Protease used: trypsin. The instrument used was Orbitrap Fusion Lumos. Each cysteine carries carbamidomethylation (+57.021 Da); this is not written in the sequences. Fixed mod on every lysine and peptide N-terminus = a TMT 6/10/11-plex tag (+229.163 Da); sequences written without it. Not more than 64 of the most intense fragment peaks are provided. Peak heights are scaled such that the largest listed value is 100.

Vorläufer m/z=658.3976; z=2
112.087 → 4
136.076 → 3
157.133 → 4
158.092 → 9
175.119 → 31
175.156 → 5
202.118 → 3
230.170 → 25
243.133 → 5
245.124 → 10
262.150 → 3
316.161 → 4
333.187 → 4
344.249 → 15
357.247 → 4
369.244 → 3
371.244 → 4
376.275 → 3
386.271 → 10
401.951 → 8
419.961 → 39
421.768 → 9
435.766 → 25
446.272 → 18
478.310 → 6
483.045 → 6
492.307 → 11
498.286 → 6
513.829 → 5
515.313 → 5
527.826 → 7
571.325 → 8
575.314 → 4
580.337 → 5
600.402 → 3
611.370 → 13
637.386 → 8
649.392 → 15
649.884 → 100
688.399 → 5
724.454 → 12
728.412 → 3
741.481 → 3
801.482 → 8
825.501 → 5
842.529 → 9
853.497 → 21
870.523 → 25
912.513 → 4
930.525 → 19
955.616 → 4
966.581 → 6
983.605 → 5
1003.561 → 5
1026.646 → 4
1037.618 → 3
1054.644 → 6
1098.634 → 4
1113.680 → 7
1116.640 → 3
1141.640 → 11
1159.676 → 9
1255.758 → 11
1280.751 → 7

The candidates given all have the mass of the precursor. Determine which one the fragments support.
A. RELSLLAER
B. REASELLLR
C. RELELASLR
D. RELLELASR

Option D. Matching b and y ions: 6 for A, 5 for B, 9 for C and 18 for D.

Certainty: secure
Identified fragments: 112.087 [imm R-NH3], 158.092 [y(1)-NH3], 175.119 [y(1)], 230.170 [tag ion], 243.133 [int. EL], 245.124 [y(2)-NH3], 262.150 [y(2)], 316.161 [y(3)-NH3], 333.187 [y(3)], 371.244 [b(4)(2+)], 386.271 [b(1)], 435.766 [b(5)(2+)], 446.272 [y(4)], 492.307 [b(6)(2+)], 498.286 [b(2)-NH3], 515.313 [b(2)], 527.826 [b(7)(2+)], 575.314 [y(5)], 600.402 [a(3)], 611.370 [b(3)-NH3], 649.392 [precursor-H2O(2+)], 649.884 [precursor-NH3(2+)], 688.399 [y(6)], 724.454 [b(4)-NH3], 741.481 [b(4)], 801.482 [y(7)], 842.529 [a(5)], 853.497 [b(5)-NH3], 870.523 [b(5)], 912.513 [y(8)-H2O], 930.525 [y(8)], 955.616 [a(6)], 966.581 [b(6)-NH3], 983.605 [b(6)], 1026.646 [a(7)], 1037.618 [b(7)-NH3], 1054.644 [b(7)]